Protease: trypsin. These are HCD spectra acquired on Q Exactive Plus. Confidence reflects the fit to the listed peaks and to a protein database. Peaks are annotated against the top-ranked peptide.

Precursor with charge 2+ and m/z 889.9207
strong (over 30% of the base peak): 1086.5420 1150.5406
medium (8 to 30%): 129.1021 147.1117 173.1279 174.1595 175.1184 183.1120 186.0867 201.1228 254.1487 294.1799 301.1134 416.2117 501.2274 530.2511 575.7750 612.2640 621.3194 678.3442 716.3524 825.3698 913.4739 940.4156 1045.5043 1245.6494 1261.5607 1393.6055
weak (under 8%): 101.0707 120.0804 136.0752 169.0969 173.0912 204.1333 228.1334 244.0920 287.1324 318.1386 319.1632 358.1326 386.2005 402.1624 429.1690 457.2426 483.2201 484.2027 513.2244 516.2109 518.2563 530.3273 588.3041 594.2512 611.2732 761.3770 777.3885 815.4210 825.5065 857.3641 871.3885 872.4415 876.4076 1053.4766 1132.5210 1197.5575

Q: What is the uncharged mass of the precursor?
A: Mass (neutral) 1777.827 Da, computed as (m/z − 1.00728) × 2.

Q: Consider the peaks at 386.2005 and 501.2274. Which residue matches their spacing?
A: A gap of 115.0269 fits aspartate (D), residue mass 115.0269.

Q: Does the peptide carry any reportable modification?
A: Yes, the following: oxidation on M10.

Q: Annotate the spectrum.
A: 147.1117 y1, 294.1799 y2, 621.3194 y5, 678.3442 y6, 825.3698 y7, 940.4156 y8, 1053.4766 y9, 1150.5406 y10, 575.7750 y10++, 1393.6055 y12, 201.1228 b2, 386.2005 b4, 501.2274 b5, 129.1021 y1-H2O, 761.3770 y7-CH4SO, 876.4076 y8-CH4SO, 1086.5420 y10-CH4SO, 1132.5210 y10-H2O, 1261.5607 y11-NH3, 183.1120 b2-H2O, 254.1487 b3-H2O, 483.2201 b5-H2O, 484.2027 b5-NH3, 611.2732 b6-H2O, 612.2640 b6-NH3, 173.1279 a2, 173.0912 int. TA, 186.0867 int. AN, 244.0920 int. DQ, 287.1324 int. TAN, 301.1134 int. AND, 358.1326 int. NDQ, 402.1624 int. TAND, 429.1690 int. ANDQ, 101.0707 imm(Q), 120.0804 imm(F)

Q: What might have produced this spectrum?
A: VTANDQPLDM(+15.99)GPTEFK (confident)

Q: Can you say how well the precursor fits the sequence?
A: Calculated m/z: 889.9169; error: +4.3 ppm.